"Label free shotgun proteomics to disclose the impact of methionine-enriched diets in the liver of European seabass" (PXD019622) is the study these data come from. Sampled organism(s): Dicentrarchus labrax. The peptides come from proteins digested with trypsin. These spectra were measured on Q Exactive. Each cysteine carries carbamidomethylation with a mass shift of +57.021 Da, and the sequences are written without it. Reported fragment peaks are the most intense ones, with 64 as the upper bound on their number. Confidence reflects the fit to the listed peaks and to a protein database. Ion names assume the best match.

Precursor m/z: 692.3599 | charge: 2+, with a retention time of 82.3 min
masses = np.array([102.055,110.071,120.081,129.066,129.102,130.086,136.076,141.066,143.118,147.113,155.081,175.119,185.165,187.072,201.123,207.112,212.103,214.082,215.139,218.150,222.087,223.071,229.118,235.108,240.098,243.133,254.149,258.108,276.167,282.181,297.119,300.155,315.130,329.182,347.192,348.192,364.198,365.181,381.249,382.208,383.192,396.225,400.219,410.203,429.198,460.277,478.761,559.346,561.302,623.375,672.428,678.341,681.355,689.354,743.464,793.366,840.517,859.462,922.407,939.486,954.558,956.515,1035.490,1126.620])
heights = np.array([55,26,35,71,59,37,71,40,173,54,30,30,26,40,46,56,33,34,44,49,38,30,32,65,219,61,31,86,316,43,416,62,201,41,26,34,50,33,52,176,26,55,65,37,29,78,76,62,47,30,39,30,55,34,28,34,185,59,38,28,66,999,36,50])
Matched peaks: a1 (102.055); int. PG (155.081); y1 (175.119); int. ID-CO (201.123); int. ID (229.118); b2-H2O (240.098); b2 (258.108); y2 (276.167); b3-H2O (297.119); b3 (315.130); int. IPGL (381.249); int. QGIP (396.225); b4-H2O (410.203); y9++ (478.761); y5 (561.302); b7-NH3 (678.341); y6 (689.354); y8 (859.462); y9-NH3 (939.486); y9 (956.515); y11 (1126.620)
First choice: EQGIPGLQGIDTR
Assignment confidence: 90%
Mods: none
Calculated mass: 1382.7154 Da
Error: -7.3 ppm
Explained intensity: 56%
Backbone bonds with an ion: 8 of 12
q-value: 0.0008
Protein match: Multifunctional protein CAD (cad, A0A8C4HKD8)
Measured neutral mass: 1382.705 Da
Stretches of unproven order: E1-Q2, G6-L7, G9-D11